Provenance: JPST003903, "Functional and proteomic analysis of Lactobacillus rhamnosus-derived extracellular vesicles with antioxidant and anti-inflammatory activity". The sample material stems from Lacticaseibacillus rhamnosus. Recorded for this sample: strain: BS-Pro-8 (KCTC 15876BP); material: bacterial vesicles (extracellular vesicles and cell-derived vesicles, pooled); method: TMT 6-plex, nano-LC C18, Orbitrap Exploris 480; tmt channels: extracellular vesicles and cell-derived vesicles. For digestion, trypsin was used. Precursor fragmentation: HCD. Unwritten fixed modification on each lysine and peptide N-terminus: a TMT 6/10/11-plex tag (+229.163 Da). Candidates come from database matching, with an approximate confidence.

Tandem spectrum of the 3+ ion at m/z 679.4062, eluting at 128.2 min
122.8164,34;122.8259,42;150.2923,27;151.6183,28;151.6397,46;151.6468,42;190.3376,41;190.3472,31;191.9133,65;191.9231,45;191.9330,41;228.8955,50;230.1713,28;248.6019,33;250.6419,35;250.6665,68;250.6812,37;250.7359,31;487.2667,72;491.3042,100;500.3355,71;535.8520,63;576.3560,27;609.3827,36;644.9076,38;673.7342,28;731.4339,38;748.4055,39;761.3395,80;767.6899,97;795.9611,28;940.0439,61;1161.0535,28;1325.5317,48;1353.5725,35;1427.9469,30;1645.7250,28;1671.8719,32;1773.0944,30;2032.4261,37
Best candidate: GKEILAFAGDEAK
Confidence: very likely
PTMs: only the fixed ones
Chemical formula: C84[13C]12H157N18[15N]3O26
Monoisotopic mass: 2035.1922 Da
Error: +2.2 ppm
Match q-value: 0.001
Neutral mass: 2035.197 Da
Order not shown by the fragments: G1-L5, G9-D10, E11-K13
Fragment matches: 230.1713 (tag ion), 500.3355 (b5++), 535.8520 (b6++), 576.3560 (y3), 609.3827 (b7++), 644.9076 (b8++), 673.7342 (precursor-NH3+++), 748.4055 (y5)